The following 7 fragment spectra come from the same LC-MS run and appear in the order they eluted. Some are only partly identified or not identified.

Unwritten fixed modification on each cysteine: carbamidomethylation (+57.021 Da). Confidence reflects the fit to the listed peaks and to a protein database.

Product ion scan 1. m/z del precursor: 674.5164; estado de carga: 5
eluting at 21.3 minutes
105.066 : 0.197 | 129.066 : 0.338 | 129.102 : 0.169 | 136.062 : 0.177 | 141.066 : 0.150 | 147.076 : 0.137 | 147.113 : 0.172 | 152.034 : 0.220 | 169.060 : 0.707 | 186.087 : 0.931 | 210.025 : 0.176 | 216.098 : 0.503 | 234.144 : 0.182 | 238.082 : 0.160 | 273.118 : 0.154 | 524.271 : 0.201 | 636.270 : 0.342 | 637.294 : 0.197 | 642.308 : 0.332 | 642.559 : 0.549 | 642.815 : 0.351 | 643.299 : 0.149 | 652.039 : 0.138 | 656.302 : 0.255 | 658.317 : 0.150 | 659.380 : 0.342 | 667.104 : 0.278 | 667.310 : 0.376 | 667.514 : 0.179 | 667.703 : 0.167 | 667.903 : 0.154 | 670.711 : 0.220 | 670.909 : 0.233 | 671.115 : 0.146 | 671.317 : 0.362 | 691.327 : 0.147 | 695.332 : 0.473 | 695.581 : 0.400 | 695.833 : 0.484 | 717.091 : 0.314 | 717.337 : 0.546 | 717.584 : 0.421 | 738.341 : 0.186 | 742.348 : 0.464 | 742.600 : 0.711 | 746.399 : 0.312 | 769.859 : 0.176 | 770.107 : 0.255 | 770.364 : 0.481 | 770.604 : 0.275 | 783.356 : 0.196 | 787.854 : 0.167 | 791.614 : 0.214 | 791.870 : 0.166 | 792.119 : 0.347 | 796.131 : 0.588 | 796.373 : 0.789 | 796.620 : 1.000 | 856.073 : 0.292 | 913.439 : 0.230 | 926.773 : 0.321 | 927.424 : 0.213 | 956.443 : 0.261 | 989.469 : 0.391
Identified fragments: 129.10 = y1-H2O | 147.11 = y1 | 169.06 = b2-NH3 | 186.09 = b2 | 234.14 = y2 | 273.12 = b3 | 659.38 = y6 | 670.71 = prec-NH3^5 | 670.91 = prec-NH3^5+i | 671.12 = prec-NH3^5+2i | 671.32 = prec-NH3^5+3i | 746.40 = y7 | 856.07 = y23^3 | 926.77 = y25^3 | 989.47 = y27^3
Peptide call: GQSQTSPDHRSDTSSPEVRQSHSESPSLQSK with an M+2 precursor
Certainty: 0.85
Runners-up: anything else (confidence 0.15)
Source protein: Serine/arginine repetitive matrix protein 2 (SRRM2, Q9UQ35)

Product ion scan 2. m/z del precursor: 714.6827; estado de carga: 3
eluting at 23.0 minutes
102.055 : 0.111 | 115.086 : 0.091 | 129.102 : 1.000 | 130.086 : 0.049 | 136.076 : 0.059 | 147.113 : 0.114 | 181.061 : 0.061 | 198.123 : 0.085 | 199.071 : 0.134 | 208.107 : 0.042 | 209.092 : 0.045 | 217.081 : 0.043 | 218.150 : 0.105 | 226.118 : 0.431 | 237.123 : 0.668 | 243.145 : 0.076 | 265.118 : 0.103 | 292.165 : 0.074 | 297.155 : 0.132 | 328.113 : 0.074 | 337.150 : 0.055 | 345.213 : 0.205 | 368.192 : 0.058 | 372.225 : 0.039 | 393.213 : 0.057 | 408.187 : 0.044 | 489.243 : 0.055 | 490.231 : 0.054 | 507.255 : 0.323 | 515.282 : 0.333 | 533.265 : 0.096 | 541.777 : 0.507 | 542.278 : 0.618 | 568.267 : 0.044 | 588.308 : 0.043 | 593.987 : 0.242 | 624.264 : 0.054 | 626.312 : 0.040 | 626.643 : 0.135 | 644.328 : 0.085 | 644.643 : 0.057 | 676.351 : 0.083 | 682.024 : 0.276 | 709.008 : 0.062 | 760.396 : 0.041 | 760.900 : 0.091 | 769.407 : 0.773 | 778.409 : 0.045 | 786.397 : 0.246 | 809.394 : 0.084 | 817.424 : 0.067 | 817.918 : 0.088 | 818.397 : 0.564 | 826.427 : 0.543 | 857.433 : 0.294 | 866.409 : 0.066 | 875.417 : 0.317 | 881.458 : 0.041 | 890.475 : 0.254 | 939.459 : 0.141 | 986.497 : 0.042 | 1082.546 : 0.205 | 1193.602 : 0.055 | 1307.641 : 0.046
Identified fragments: 129.10 = y1-H2O | 130.09 = y1-NH3 | 136.08 = imm(Y) | 147.11 = y1 | 237.12 = a2 | 243.15 = int KN | 265.12 = b2 | 292.17 = int YK | 345.21 = y3 | 393.21 = b3 | 489.24 = b4-H2O | 490.23 = b4-NH3 | 507.26 = b4 | 626.64 = y17^3 | 682.02 = prec-H3PO4^3 | 709.01 = prec-NH3^3 | 769.41 = y15-H3PO4^2 | 809.39 = y15-H2O^2 | 818.40 = y15^2 | 826.43 = y16-H3PO4^2 | 866.41 = y16-H2O^2 | 875.42 = y16^2 | 890.48 = y17-H3PO4^2 | 939.46 = y17^2
Peptide call: TYKNPSLRAQGGQTQS(ph)PTK
Certainty: 0.50
Runners-up: TYKNPSLRAQGGQT(ph)QSPTK (confidence 0.10); anything else (confidence 0.40)

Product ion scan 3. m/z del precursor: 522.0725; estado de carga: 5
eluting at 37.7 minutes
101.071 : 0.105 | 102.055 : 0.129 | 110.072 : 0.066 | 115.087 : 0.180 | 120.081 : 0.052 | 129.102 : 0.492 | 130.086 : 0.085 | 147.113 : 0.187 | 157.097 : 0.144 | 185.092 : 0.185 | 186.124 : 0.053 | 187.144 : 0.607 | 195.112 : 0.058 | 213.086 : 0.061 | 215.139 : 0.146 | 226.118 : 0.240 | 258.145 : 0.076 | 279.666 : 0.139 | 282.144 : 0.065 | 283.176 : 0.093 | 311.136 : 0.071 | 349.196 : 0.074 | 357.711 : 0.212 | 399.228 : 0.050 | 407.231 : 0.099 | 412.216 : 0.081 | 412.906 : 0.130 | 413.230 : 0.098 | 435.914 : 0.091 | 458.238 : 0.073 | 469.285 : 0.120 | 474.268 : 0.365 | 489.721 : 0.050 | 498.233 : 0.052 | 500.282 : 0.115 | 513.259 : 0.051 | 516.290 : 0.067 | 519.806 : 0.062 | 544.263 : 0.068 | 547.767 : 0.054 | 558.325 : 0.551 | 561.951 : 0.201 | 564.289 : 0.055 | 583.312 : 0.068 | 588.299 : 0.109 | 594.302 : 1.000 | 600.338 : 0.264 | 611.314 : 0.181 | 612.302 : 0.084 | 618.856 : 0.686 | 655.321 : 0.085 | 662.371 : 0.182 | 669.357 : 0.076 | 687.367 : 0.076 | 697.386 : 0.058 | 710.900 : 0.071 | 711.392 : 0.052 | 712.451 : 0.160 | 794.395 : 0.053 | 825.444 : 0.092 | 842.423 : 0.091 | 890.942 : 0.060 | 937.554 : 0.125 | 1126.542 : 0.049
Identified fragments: 101.07 = imm(Q) | 102.06 = imm(E) | 129.10 = y1-H2O | 130.09 = y1-NH3 | 147.11 = y1 | 185.09 = int PD-CO | 186.12 = int GK | 187.14 = a2 | 195.11 = int PP | 213.09 = int PD | 215.14 = b2 | 226.12 = int QP | 258.15 = y2-H2O | 279.67 = y5^2 | 283.18 = int PGK | 349.20 = b6^2 | 412.22 = int AKPD | 413.23 = b7^2 | 558.33 = y5 | 561.95 = y15^3 | 583.31 = b5-NH3 | 594.30 = y16^3 | 600.34 = b5 | 655.32 = int PPCTAK | 669.36 = y6-H2O | 687.37 = y6 | 697.39 = b6 | 825.44 = b7 | 842.42 = y15^2 | 890.94 = y16^2
Peptide call: TIKEQPQPPCTAKPDQVEPGKEK with an M+1 precursor
Certainty: 0.90
Source protein: Protein piccolo (PCLO, Q9Y6V0)

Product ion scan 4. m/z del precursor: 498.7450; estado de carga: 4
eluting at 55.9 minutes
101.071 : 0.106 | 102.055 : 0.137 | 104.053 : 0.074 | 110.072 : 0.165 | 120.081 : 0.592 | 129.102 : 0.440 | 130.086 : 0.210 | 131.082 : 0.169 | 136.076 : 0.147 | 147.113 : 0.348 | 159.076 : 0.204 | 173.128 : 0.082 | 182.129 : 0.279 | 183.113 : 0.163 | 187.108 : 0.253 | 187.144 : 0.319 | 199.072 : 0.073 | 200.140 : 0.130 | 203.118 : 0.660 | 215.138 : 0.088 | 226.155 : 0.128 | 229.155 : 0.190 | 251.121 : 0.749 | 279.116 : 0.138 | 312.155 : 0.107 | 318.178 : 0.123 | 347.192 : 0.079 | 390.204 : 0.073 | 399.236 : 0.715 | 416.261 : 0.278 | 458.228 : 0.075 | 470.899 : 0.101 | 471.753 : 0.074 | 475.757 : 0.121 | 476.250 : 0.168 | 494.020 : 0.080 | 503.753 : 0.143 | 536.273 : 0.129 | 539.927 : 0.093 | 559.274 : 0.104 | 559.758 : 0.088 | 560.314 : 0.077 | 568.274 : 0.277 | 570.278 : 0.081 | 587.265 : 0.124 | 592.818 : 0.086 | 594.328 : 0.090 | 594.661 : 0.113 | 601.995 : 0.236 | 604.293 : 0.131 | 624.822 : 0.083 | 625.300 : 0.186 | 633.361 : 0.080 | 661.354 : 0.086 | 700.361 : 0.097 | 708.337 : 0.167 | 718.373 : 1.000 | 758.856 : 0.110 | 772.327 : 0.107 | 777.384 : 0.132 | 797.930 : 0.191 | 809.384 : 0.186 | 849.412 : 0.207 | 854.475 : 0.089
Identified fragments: 102.06 = imm(E) | 104.05 = imm(M) | 110.07 = imm(H) | 120.08 = imm(F) | 129.10 = y1-H2O | 130.09 = y1-NH3 | 131.08 = a2 | 147.11 = y1 | 159.08 = b2 | 539.93 = y13^3 | 570.28 = y9^2 | 708.34 = y11^2 | 758.86 = y12^2 | 777.38 = y13-CH4SO^2 | 809.38 = y13^2
Peptide call: TGTITTFEHAHNM(ox)RVMK with an M+2 precursor
Certainty: 0.45
Runners-up: TGTITTFEHAHNMRVM(ox)K with an M+2 precursor (confidence 0.30); anything else (confidence 0.25)

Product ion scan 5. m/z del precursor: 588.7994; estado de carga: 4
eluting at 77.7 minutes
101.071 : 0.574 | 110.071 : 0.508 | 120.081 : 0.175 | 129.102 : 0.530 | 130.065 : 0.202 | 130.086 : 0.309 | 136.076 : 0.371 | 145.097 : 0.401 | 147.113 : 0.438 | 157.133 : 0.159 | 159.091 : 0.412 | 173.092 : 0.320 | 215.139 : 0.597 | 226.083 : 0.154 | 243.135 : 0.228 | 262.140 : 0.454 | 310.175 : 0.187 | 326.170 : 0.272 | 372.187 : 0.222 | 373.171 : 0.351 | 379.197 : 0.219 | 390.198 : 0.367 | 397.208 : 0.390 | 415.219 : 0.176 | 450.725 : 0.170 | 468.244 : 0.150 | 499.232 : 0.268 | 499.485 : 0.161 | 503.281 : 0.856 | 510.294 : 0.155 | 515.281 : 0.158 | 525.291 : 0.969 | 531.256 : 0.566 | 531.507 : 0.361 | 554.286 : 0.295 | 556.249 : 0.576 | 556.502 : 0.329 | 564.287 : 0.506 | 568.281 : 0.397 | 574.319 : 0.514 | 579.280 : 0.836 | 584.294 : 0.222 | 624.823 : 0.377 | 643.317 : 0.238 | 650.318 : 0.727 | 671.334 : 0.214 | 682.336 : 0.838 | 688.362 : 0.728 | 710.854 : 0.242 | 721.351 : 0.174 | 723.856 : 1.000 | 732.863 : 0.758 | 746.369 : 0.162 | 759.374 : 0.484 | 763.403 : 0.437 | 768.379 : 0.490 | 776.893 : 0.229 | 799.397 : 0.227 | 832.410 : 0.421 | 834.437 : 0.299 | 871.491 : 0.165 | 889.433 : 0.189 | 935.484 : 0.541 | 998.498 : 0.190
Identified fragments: 101.07 = imm(Q) | 110.07 = imm(H) | 129.10 = y1-H2O | 130.09 = y1-NH3 | 145.10 = a2 | 147.11 = y1 | 173.09 = b2 | 262.14 = y2 | 372.19 = y3-H2O | 373.17 = y3-NH3 | 390.20 = y3 | 503.28 = y4 | 568.28 = b10^2 | 574.32 = y5 | 584.29 = prec-NH3^4 | 624.82 = b11^2 | 643.32 = b6 | 671.33 = y6-NH3 | 682.34 = b12^2 | 688.36 = y6 | 723.86 = b13-H2O^2 | 732.86 = b13^2 | 759.37 = b14-H2O^2 | 768.38 = b14^2 | 799.40 = y7-NH3 | 832.41 = b15^2 | 889.43 = b16^2 | 998.50 = b9
Peptide call: TAQRADLQNHLDTAQNALQDK with an M+1 precursor
Certainty: 0.99
Source protein: Early endosome antigen 1 (EEA1, Q15075)

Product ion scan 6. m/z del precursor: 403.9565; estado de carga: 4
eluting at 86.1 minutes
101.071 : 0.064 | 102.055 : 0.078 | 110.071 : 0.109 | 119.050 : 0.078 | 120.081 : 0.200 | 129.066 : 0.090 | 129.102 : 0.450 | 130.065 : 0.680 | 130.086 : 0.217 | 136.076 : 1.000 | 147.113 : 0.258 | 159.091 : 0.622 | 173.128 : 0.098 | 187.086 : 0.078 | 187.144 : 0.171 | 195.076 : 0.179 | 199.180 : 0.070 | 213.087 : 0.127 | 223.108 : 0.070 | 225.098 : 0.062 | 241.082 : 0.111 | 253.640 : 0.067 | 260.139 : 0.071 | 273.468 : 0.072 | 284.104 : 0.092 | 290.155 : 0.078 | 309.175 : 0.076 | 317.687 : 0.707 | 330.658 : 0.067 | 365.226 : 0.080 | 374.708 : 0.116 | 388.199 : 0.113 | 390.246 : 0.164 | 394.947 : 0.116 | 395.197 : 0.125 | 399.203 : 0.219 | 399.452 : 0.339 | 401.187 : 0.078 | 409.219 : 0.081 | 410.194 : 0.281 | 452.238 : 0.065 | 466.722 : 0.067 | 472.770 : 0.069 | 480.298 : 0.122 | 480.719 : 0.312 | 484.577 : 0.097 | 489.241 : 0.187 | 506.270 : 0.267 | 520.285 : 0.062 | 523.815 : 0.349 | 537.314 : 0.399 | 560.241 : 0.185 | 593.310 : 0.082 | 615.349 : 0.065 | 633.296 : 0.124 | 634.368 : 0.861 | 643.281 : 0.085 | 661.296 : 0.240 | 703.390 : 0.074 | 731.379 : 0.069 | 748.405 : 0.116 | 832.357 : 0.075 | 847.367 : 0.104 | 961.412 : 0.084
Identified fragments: 101.07 = a1 | 102.06 = imm(E) | 120.08 = imm(F) | 129.10 = y1-H2O | 130.09 = y1-NH3 | 136.08 = imm(Y) | 147.11 = y1 | 159.09 = imm(W) | 241.08 = b2-NH3 | 309.18 = y5-NH3^2 | 317.69 = y5^2 | 330.66 = b5-H2O^2 | 374.71 = y6^2 | 390.25 = y3 | 399.20 = prec-H2O^4 | 399.45 = prec-NH3^4 | 452.24 = y10^3 | 480.72 = b7-H2O^2 | 489.24 = b11^3 | 520.29 = y4-NH3 | 537.31 = y4 | 560.24 = b4-NH3 | 634.37 = y5 | 661.30 = b5-NH3 | 731.38 = y6-NH3 | 748.41 = y6 | 847.37 = b6-NH3 | 961.41 = b7-NH3
Peptide call: QEYRTWNPFRSK with an M+1 precursor
Certainty: 0.99
Source protein: RNA 2'-O-methyltransferase FBLL1 (FBLL1, A6NHQ2)

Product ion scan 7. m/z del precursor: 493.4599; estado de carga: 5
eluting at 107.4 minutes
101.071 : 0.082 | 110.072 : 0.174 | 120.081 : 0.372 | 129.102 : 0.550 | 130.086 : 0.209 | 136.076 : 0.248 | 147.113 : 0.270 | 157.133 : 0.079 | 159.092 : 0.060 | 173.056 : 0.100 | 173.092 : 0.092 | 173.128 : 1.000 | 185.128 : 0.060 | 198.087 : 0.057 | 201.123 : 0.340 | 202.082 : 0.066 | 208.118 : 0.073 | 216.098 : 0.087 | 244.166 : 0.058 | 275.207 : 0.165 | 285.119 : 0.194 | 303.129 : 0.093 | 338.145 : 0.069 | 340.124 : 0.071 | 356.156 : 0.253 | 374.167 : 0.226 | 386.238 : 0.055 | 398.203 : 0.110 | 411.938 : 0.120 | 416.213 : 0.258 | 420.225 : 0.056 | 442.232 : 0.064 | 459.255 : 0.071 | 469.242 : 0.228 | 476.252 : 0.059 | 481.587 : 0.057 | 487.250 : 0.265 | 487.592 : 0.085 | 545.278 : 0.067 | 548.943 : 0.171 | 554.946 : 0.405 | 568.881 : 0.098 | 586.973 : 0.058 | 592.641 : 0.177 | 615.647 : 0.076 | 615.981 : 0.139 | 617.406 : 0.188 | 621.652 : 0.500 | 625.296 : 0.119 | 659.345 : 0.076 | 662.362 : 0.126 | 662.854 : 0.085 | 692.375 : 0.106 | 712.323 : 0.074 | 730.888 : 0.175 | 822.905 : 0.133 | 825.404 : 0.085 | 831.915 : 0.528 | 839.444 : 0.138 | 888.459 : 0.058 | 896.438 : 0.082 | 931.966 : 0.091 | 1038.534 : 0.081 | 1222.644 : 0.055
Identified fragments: 101.07 = imm(Q) | 110.07 = imm(H) | 120.08 = imm(F) | 129.10 = y1-H2O | 130.09 = y1-NH3 | 147.11 = y1 | 157.13 = int AI-CO | 173.09 = int TA | 173.13 = a2 | 185.13 = int AI | 198.09 = int NT-H2O | 201.12 = b2 | 202.08 = int SN | 216.10 = int NT | 275.21 = y2 | 285.12 = int SNT-H2O | 303.13 = int SNT | 340.12 = int SDH | 374.17 = int SNTA | 386.24 = y3-H2O | 398.20 = b4-H2O | 416.21 = b4 | 420.23 = y6^2 | 459.26 = a5 | 469.24 = b5-H2O | 487.25 = b5 | 487.59 = y12^3 | 554.95 = y14^3 | 592.64 = y15^3 | 621.65 = y16^3 | 659.35 = y17^3 | 662.36 = y11^2 | 692.38 = y5 | 730.89 = y12^2 | 822.91 = y14-H2O^2 | 831.92 = y14^2 | 839.44 = y6 | 888.46 = y15^2 | 931.97 = y16^2 | 1038.53 = y8
Peptide call: ISNTAISISDHTALAQFCKEKK with an M+1 precursor
Certainty: 0.99
Source protein: Trifunctional purine biosynthetic protein adenosine-3 (GART, P22102)

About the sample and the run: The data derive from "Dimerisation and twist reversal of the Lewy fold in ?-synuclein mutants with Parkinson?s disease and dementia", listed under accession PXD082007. The biological material was derived from Homo sapiens. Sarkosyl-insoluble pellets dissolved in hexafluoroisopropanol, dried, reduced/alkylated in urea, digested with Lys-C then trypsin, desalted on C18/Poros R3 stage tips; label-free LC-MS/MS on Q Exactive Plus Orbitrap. Protease used: trypsin. Acquired with HCD fragmentation.